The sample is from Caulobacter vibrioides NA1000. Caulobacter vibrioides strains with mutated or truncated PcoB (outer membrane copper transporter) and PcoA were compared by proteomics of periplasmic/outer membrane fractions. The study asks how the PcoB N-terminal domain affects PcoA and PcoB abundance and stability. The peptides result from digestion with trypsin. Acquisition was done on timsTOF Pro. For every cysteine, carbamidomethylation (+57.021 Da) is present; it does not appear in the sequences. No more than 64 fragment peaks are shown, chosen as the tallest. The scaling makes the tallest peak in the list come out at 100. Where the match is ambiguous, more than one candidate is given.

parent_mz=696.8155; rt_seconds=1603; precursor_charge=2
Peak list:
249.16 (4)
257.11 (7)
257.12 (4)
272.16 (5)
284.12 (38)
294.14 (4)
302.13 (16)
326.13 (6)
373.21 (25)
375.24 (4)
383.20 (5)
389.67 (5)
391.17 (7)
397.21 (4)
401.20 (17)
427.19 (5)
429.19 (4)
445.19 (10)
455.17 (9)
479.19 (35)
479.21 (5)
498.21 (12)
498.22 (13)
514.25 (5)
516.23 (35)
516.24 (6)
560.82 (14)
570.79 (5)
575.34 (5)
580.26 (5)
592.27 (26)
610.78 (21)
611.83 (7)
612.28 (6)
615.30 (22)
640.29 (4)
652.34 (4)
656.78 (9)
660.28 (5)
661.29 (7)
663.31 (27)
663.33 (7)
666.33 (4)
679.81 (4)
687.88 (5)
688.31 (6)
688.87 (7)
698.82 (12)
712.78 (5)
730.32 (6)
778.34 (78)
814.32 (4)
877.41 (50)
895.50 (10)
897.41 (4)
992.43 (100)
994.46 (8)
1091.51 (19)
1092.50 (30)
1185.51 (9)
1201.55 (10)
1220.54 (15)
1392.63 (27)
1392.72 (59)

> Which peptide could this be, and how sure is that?
ATEVDVDALCDGK
Certainty: confident
Competing matches: none found

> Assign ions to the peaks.
284.12 -> b3-H2O; 302.13 -> b3; 373.21 -> a4; 383.20 -> b4-H2O; 389.67 -> y7++; 401.20 -> b4; 429.19 -> int VDVD; 445.19 -> int TEVD; 479.19 -> y4; 498.22 -> b5-H2O; 516.23 -> b5; 592.27 -> y5; 610.78 -> y11++; 615.30 -> b6; 661.29 -> y12++; 663.31 -> y6; 688.31 -> parent-NH3++; 730.32 -> b7; 778.34 -> y7; 877.41 -> y8; 992.43 -> y9; 1091.51 -> y10; 1220.54 -> y11; 1392.63 -> parent

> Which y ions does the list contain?
y4, y5, y6, y7, y8, y9, y10, y11 and y12.

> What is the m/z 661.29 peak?
m/z 661.29 is y12++: the last 12 residues (TEVDVDALCDGK), charge 2+.

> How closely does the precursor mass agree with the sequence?
Theory gives m/z 696.8192; the error is then -5.3 ppm.